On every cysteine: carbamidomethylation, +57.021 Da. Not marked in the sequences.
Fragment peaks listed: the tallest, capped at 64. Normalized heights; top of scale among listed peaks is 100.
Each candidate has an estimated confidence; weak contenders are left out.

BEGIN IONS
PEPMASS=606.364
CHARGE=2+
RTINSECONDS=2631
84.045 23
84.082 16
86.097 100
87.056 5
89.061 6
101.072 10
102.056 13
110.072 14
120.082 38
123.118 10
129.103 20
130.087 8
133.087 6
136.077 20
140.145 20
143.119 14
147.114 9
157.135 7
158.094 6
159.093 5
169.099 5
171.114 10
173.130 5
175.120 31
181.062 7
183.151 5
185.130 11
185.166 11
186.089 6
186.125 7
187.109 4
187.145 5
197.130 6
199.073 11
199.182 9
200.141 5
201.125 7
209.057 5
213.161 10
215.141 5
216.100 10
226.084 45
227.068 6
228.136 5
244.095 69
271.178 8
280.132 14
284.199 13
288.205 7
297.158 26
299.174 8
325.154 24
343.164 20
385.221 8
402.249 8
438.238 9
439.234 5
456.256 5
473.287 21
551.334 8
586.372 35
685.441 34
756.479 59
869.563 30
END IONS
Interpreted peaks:
84.045,imm. E-H2O
86.097,imm. L/I
87.056,imm. N
102.056,a1
143.119,int. AV-CO
157.135,int. LA-CO
158.094,y1-NH3
171.114,int. AV
175.120,y1
185.130,int. LA
185.166,int. VL-CO
186.089,int. AN
200.141,int. NI-CO
213.161,int. VL
216.100,a2
226.084,b2-H2O
227.068,b2-NH3
228.136,int. NI
244.095,b2
271.178,y2-NH3
284.199,int. VLA
288.205,y2
299.174,int. LAN
325.154,b3-H2O
343.164,b3
385.221,y3-NH3
402.249,y3
438.238,b4-H2O
456.256,y4-NH3
473.287,y4
586.372,y5
685.441,y6
756.479,y7
869.563,y8
Peptide call: ENVLAVLANIR
Posterior probability: 0.99
Other possibilities: -
Explained intensity: 68% | Backbone bonds with an ion: 9 of 10 | Protein match: Cochlin (Coch, A0ABK0LJ20) | Residues: 453-463 | Observed mass: 1210.713 Da | Residues whose order the peaks leave open: E1-N2

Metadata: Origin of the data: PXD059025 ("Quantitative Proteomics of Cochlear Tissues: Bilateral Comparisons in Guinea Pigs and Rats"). The study's record names Rattus norvegicus and Cavia porcellus. Whole cochlea protein extraction, SDS-PAGE separation (about 90 µg protein), in-gel trypsin digestion of gel slices; nanoLC (UltiMate 3000) on Q Exactive Orbitrap, data-dependent top-10 MS/MS, label-free. Sample conditions: run type: fraction series; material: cochlea (whole tissue); health: healthy; extract: SDS-PAGE in-gel trypsin digest; fraction: gel slice 4. Protease: trypsin. Tandem mass spectra were obtained on Q Exactive by means of HCD fragmentation.